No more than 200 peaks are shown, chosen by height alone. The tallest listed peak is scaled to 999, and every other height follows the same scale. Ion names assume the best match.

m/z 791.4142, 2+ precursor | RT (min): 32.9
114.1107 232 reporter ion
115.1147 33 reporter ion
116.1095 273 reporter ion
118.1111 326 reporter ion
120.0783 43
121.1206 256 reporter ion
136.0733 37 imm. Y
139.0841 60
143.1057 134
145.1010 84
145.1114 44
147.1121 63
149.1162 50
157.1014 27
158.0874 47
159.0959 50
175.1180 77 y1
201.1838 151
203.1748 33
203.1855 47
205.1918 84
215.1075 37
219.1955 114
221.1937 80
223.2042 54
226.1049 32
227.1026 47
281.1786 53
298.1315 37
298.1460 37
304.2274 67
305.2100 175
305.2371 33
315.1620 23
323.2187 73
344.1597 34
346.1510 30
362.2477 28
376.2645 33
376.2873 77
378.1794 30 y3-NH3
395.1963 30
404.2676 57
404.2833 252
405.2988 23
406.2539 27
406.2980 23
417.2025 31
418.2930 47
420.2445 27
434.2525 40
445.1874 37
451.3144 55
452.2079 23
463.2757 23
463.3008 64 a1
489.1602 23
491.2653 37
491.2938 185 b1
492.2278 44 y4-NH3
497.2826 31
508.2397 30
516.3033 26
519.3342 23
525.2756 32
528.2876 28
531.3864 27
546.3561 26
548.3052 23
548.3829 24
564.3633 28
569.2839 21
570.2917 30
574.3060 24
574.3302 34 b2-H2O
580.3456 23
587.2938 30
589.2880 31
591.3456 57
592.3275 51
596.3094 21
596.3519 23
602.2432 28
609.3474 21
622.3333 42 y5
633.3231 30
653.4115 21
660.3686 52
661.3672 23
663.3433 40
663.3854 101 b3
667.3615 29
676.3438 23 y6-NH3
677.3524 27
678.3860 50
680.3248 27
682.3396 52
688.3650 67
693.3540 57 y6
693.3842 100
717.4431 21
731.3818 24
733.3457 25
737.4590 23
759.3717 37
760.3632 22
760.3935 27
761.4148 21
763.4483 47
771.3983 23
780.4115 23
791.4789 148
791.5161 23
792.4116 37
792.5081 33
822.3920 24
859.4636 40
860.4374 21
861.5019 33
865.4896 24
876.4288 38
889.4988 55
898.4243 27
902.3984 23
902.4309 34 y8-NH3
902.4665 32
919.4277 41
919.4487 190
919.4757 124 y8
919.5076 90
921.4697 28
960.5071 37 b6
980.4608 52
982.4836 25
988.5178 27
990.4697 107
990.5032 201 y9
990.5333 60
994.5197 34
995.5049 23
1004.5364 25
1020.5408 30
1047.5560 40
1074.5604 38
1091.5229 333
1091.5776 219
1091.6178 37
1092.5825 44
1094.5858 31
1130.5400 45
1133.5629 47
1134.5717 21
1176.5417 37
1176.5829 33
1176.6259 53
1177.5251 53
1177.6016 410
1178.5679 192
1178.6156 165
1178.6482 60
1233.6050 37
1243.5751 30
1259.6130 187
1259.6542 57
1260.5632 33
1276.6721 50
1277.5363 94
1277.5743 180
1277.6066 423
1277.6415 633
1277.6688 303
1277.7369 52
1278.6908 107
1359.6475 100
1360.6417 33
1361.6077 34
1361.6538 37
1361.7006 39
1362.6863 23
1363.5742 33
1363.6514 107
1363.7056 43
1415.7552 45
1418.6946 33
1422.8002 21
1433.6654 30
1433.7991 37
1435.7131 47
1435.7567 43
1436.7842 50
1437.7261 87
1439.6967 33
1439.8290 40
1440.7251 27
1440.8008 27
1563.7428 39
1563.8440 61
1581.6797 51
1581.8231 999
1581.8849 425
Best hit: [iTRAQ8plex]-WTAPEALNYGR
P(correct): 0.90
Mods: an iTRAQ 8-plex tag on the N-terminus
Theoretical neutral mass: 1580.8254 Da
Error: -7.3 ppm
Explained intensity: 15%
Backbone bonds with an ion: 6 of 10
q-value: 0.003
Observed mass: 1580.814 Da
Residues whose order the peaks leave open: P4-E5, L7-G10

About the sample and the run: The origin of the sample is Felis catus. Conditions of this sample: time: 7 days post-infection. Peptides were generated by digestion with trypsin. Instrument = TripleTOF 5600.